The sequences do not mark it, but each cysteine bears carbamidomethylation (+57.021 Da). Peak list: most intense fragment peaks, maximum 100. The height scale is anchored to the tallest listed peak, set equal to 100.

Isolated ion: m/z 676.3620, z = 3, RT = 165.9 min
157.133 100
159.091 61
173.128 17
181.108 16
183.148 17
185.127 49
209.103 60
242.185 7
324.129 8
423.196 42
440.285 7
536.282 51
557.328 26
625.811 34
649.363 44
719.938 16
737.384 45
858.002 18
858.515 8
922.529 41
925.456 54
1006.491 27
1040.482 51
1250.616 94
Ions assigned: 737.384 is y7, 925.456 is y9 +GM, 1040.482 is y10 +D, 1250.616 is y12 +PL, 625.811 is y12²⁺, 209.103 is b2 +HA, 324.129 is b3 +D, 423.196 is b4 +V, 536.282 is b5 +I, 649.363 is b6 +L, 181.108 is a2, 242.185 is internal LK
Peptide: HADVILKPLDGMGGTSIFR, probability 99%
Chemical formula: C90H147N25O26S
Calculated mass: 2026.0670 Da
Precursor mass error: -1.4 ppm
Cleavages seen: 9 of 18
From protein: Glutathione synthetase (gshB, Q88D35)
Species: Pseudomonas putida
Precursor neutral mass: 2026.064 Da
Order not fixed by the main ion series: H1-A2, P8-L9, G11-M12, G13-R19

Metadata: In terms of species, the sample is from Pseudomonas putida KT2440. Recorded for this sample: strain: PaW85 (KT2440 isogenic); material: whole cells; genotype: rluA deletion; medium: M9 glucose + casamino acids; time: mid-log phase. The peptides result from digestion with trypsin. Mass spectrometer: LTQ Orbitrap XL.